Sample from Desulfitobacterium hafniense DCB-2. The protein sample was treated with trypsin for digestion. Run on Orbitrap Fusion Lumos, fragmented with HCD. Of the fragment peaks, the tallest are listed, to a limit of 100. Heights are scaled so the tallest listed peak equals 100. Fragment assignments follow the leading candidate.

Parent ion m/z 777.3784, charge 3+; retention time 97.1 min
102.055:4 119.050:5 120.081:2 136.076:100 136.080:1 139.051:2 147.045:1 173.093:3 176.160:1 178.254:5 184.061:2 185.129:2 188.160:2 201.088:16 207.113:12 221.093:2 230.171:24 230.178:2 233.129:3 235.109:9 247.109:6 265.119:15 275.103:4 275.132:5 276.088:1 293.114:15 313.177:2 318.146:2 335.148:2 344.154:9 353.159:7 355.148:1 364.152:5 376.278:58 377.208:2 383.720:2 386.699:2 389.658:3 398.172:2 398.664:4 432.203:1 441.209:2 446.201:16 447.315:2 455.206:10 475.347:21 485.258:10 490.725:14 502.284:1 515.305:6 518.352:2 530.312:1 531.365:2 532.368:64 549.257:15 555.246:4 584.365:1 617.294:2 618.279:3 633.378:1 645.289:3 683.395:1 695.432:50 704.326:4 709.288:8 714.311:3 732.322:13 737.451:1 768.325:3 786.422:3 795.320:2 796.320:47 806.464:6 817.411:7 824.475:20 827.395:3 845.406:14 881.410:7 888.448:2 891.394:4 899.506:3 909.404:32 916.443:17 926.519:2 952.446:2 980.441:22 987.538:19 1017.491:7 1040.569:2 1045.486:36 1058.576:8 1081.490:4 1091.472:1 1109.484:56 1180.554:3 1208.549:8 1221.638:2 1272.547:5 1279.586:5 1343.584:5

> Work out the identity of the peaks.
376.278 is y1+ +K[TMT6plex], 475.347 is y2+ +V, 532.368 is y3+ +G, 695.432 is y4+ +Y, 824.475 is y5+ +E, 987.538 is y6+ +Y, 1058.576 is y7+ +A, 1221.638 is y8+ +Y, 377.208 is b1+ +[TMT6plex]-M[Oxidation], 549.257 is b3+ +GD, 709.288 is b4+ +C[Carbamidomethyl], 796.320 is b5+ +S, 909.404 is b6+ +L, 980.441 is b7+ +A, 1109.484 is b8+ +E, 1272.547 is b9+ +Y, 1343.584 is b10+ +A, 806.464 is y5-H2O+, 1040.569 is y7-H2O+, 485.258 is b3-CH4SO+, 645.289 is b4-CH4SO+, 732.322 is b5-CH4SO+, 845.406 is b6-CH4SO+, 891.394 is b6-H2O+, 916.443 is b7-CH4SO+, 1045.486 is b8-CH4SO+, 1091.472 is b8-H2O+, 1208.549 is b9-CH4SO+, 1279.586 is b10-CH4SO+, 768.325 is a5+, 881.410 is a6+, 952.446 is a7+, 1081.490 is a8+, 173.093 is internal-AE-CO, 185.129 is internal-LA, 201.088 is internal-AE, 207.113 is internal-YA-CO, 221.093 is internal-YG, 235.109 is internal-YA, 265.119 is internal-EY-CO, 275.103 is internal-EY-H2O, 293.114 is internal-EY, 364.152 is internal-AEY, 398.172 is internal-YAY, 102.055 is immonium E, 136.076 is immonium Y, 230.171 is cleaved tag

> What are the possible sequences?
[TMT6plex]-M[Oxidation]GDC[Carbamidomethyl]SLAEYAYEYGVK[TMT6plex]
Estimated probability: 0.99
Alternative assignments: none found

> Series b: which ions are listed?
b1, b3, b4, b5, b6, b7, b8, b9 and b10.

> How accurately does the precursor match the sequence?
Error in ppm: +5.2 (calculated m/z 777.3743).